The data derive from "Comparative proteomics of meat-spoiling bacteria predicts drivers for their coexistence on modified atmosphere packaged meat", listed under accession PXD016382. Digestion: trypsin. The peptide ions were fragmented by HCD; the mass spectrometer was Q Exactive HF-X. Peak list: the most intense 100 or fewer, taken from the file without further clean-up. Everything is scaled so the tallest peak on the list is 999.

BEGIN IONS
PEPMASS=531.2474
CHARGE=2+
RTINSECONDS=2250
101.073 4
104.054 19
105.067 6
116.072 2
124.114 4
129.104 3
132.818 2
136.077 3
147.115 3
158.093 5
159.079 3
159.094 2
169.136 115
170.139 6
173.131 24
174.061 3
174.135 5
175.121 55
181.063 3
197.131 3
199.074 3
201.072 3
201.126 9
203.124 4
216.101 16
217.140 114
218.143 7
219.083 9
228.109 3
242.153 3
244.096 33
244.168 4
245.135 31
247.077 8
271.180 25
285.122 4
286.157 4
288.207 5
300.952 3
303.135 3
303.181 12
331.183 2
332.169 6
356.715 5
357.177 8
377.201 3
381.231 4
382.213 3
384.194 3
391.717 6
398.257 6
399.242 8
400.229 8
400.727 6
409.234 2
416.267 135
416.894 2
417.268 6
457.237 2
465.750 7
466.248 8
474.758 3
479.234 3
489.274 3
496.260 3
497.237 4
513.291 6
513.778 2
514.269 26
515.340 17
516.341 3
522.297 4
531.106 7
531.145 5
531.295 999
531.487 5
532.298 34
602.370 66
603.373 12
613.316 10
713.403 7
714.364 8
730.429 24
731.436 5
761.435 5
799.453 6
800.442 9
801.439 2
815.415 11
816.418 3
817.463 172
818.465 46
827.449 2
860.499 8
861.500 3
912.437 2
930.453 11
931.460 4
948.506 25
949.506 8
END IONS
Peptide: MDTTFYQR
Reliability: 90%
Modifications: none
Elemental formula: C46H68N12O15S
Calculated monoisotopic mass: 1060.4648 Da
Precursor mass error: +14.6 ppm
Share of listed intensity explained: 7%
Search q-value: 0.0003
Stretches of unproven order: none
Ion assignments: 175.121 y1, 303.181 y2, 466.248 y3, 613.316 y4, 714.364 y5, 815.415 y6, 930.453 y7, 247.077 b2, 158.093 y1-NH3, 286.157 y2-NH3, 912.437 y7-H2O, 219.083 a2, 101.073 immonium Q, 104.054 immonium M, 136.077 immonium Y, 816.418 y6 M+1, 931.460 y7 M+1
Probably co-isolated: LMSQSVLQR, 2+, precursor 531.30. Ions: 245.135 b2, 332.169 b3, 416.267 y3, 515.340 y4, 602.370 y5, 730.429 y6, 817.463 y7, 948.506 y8